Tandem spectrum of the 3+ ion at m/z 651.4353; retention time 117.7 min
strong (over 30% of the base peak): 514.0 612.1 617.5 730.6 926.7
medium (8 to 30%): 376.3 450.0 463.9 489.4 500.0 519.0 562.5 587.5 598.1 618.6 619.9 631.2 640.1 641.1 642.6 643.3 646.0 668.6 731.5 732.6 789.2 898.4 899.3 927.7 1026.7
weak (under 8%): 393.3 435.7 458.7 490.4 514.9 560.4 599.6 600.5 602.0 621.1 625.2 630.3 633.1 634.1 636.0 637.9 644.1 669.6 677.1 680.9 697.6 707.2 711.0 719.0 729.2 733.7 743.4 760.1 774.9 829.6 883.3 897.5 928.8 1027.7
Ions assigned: y1+ 376.3 | y2+ 489.4 | y3+ 617.5 | y4+ 730.6 | y5+ 829.6 | y6+ 926.7 | y6++ 463.9 | b1+ 587.5 | b3++ 393.3 | b4++ 450.0 | b5+ 1026.7 | b5++ 514.0 | b6++ 562.5 | b7++ 612.1 | b8++ 668.6 | b9++ 732.6 | b10++ 789.2 | y3-NH3+ 600.5 | y2+ M+1 490.4 | y3+ M+1 618.6 | y4+ M+1 731.5 | y6+ M+1 927.7 | b5+ M+1 1027.7
Candidates, best first:
1) (tmt)-K(tmt)PTLQPVLQLK(tmt), firm
Intensity explained: 62%
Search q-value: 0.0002
Precursor neutral mass: 1951.284 Da

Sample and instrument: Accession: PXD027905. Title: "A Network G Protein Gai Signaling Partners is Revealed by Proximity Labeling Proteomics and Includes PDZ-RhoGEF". The sample originates from Homo sapiens. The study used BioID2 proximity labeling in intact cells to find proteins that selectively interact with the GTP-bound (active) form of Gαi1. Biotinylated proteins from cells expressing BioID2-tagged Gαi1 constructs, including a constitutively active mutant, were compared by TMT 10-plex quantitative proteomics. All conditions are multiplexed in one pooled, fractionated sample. Reduction with DTT, chloroacetamide alkylation, trypsin digestion, C18 desalting, TMT10plex labeling, pooled, high-pH reversed-phase fractionation into 8 fractions; nano-LC C18 50 cm, Orbitrap Fusion, multinotch SPS-MS3 quantitation. Cleavage enzyme: trypsin. Acquisition: CID on Orbitrap Fusion. Low-resolution MS/MS; allow 0.5 m/z on fragment masses.